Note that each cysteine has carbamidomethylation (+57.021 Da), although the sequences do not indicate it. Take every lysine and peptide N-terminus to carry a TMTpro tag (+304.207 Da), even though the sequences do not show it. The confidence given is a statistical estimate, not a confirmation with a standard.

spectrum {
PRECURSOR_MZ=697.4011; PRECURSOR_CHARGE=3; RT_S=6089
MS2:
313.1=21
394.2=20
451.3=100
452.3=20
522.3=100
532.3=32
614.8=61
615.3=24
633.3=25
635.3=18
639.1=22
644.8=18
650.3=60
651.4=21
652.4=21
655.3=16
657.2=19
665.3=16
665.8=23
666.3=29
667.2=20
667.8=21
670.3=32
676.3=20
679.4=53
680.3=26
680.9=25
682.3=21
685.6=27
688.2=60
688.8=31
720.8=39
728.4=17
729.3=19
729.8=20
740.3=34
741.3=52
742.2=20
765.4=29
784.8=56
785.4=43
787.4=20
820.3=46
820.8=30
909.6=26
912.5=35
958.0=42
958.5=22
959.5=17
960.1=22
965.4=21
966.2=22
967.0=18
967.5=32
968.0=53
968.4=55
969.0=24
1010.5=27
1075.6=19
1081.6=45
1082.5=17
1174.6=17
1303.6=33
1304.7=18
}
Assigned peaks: 451.3 is y_1 +K, 522.3 is y_2 +A, 650.3 is y_3 +Q, 787.4 is y_4 +H, 394.2 is y_4 2+, 765.4 is b_4, 912.5 is b_5 +F, 1075.6 is b_6 +Y, 1174.6 is b_7 +V, 1303.6 is b_8 +E, 720.8 is b_9 2+ +H, 784.8 is b_10 2+ +Q, 820.3 is b_11 2+ +A, 633.3 is y_3-NH3, 652.4 is b_3 or b_8 2+, 452.3 is y_1 iso1, 651.4 is y_3 iso1, 1304.7 is b_8 iso1
Best candidate: AYILFYVEHQAK
Match probability: 99%
Modified residues: only the fixed ones | Matched intensity: 34% | Cleavages seen: 8 of 11 | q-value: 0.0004 | Protein match: Ubiquitin carboxyl-terminal hydrolase 3 (USP3, Q9Y6I4) | Species: Homo sapiens | Measured neutral mass: 2089.181 Da | Order not fixed by the main ion series: A1-L4

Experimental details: The sample was sourced from Homo sapiens. Proteins were subjected to digestion with trypsin. The data were collected using CID fragmentation. Expect fragment mass errors of up to 0.5 m/z.